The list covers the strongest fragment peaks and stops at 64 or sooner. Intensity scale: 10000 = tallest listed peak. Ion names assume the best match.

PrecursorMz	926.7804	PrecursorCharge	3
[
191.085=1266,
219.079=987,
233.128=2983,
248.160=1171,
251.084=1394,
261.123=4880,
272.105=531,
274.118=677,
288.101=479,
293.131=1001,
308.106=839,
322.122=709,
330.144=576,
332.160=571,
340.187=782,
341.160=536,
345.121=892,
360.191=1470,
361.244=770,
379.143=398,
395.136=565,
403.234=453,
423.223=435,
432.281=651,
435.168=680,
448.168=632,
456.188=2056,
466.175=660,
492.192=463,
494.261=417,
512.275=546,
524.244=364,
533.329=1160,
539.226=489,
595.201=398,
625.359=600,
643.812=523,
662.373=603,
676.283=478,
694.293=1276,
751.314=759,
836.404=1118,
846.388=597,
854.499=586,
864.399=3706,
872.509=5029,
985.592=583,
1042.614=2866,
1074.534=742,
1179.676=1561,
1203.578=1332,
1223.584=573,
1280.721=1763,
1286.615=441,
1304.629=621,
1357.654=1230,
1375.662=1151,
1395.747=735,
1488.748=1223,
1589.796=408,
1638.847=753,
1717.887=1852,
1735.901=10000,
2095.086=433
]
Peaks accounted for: 1735.90 y16 | 872.51 y8 | 261.12 int(PY) | 233.13 int(PY-CO) | 1042.61 y10 | 456.19 int(PGWD) | 1717.89 y16-H2O | 1280.72 y12 | 1179.68 y11 | 360.19 int(PYV) | 251.08 int(FC) | 694.29 int(PGWDTH) | 191.09 a2 | 248.16 y2 | 533.33 y5 | 219.08 b2 | 345.12 b4-H2O | 308.11 int(GFC) | 340.19 int(PIE) | 361.24 y3 | 1638.85 y15 | 1395.75 y13 | 322.12 int(FCA) | 435.17 int(CAPY) | 432.28 y4 | 662.37 y6 | 625.36 int(PIETAL) | 854.50 y8-H2O | 985.59 y9 | 332.16 int(APY) | 395.14 int(SGFC) | 512.28 int(PIETA) | 341.16 int(PGW) | 272.11 int(CAP) | 288.10 b3-H2O | 492.19 b5-H2O | 2095.09 y19 | 379.14 int(GFCA) | 595.20 b6-H2O
Peptide: SMSGFCAPYVPGWDTHGLPIETALTK (confidence 99%)
Elemental formula: C126H188N30O37S2 | Calculated mass: 2777.3193 Da | Precursor error: +0.0 ppm | Share of listed intensity explained: 73% | Bonds covered: 15 of 25 | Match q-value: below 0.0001

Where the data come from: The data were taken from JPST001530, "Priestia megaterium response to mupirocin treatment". The sample comes from Priestia megaterium NBRC 15308 = ATCC 14581. Conditions of this sample: strain: NBRC 15308 (ATCC 14581). Proteins were subjected to digestion with trypsin. Tandem mass spectra were obtained on Q Exactive.